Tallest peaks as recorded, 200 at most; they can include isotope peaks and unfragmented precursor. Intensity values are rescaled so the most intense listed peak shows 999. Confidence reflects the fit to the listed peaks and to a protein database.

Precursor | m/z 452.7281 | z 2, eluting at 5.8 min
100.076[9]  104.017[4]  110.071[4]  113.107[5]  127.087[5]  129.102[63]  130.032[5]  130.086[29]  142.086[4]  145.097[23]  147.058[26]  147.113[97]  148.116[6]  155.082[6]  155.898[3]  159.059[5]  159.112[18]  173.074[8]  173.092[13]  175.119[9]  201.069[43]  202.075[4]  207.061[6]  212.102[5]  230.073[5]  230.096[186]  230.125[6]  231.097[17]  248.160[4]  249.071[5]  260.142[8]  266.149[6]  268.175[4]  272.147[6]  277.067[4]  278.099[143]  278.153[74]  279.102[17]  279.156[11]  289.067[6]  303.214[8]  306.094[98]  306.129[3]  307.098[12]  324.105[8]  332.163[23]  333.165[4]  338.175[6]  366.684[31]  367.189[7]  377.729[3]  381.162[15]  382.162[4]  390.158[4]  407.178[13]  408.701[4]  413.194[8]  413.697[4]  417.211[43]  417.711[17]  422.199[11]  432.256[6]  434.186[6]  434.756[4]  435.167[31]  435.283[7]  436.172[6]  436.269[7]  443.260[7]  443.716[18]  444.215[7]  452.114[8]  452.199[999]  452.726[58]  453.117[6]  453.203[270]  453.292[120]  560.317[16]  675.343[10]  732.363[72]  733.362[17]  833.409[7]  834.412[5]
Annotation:
| m/z | ion |
|---|---|
| 175.119 | y_1+ |
| 303.214 | y_2+ |
| 432.256 | y_3+ |
| 560.317 | y_4+ |
| 675.343 | y_5+ |
| 338.175 | y_5++ |
| 732.363 | y_6+ |
| 366.684 | y_6++ |
| 833.409 | y_7+ |
| 417.211 | y_7++ |
| 173.092 | b_2+ |
| 272.147 | y_4-NH3++ |
| 408.701 | y_7-NH3++ |
| 155.082 | b_2-H2O+ |
| 212.102 | b_3-H2O+ |
| 145.097 | a_2+ |
| 443.716 | prec-H2O++ |
| 452.726 | prec++ |
| 367.189 | y_6++ 13C |
| 417.711 | y_7++ 13C |
| 444.215 | prec-H2O++ 13C |
| 733.362 | y_6+ 13C |
| 834.412 | y_7+ 13C |
Suggested sequence: ATGDQEKR
Confidence: secure, 99%
Modified residues: none; Explained intensity: 13%; Residues whose order the peaks leave open: none

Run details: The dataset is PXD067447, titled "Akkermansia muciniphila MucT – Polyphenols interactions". The sample was sourced from Akkermansia muciniphila ATCC BAA-835. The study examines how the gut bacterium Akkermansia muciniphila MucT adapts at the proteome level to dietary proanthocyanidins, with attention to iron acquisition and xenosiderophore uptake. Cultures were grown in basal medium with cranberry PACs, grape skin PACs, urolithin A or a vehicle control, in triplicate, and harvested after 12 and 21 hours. Experimental condition: strain: MucT (ATCC BAA-835); material: cells; medium: basal medium; treatment: vehicle control; time: 21 h. Proteolytic enzyme: trypsin. Tandem mass spectra were obtained on Orbitrap Exploris 480 by means of HCD fragmentation.